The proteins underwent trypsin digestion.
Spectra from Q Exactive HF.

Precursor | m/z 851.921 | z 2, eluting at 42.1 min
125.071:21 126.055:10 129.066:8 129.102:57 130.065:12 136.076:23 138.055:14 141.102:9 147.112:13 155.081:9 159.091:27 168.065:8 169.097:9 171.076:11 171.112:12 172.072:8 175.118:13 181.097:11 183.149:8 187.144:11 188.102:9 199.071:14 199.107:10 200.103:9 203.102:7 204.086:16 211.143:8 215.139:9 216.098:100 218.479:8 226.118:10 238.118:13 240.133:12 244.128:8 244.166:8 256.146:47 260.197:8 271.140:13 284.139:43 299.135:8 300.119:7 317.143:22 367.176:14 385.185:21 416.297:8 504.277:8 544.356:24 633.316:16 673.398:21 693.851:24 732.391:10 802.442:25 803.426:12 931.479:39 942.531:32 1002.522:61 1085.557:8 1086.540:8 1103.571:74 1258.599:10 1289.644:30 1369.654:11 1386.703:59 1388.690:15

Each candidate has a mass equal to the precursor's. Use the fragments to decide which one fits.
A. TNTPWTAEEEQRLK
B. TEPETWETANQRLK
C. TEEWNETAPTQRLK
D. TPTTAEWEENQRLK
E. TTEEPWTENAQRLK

Choice A, TNTPWTAEEEQRLK.

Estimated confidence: 99%
Assigned peaks:
mz,ion
216.098,b2+
1103.571,y9+
1002.522,y8+
1386.703,y11+
129.102,y1-H2O+
256.146,internal PW-CO
284.139,internal PW
931.479,y7+
1289.644,y10+
159.091,W immonium
802.442,y6+
693.851,y11++
544.356,y4+
317.143,b3+
385.185,internal TPW
673.398,y5+
367.176,internal TPW-H2O
199.071,b2-NH3+
147.112,y1+
171.112,internal TP-CO
181.097,internal TP-H2O
199.107,internal TP
188.102,a2+
416.297,y3+
1086.540,y9-NH3+
260.197,y2+
1085.557,y9-H2O+
299.135,b3-H2O+
300.119,b3-NH3+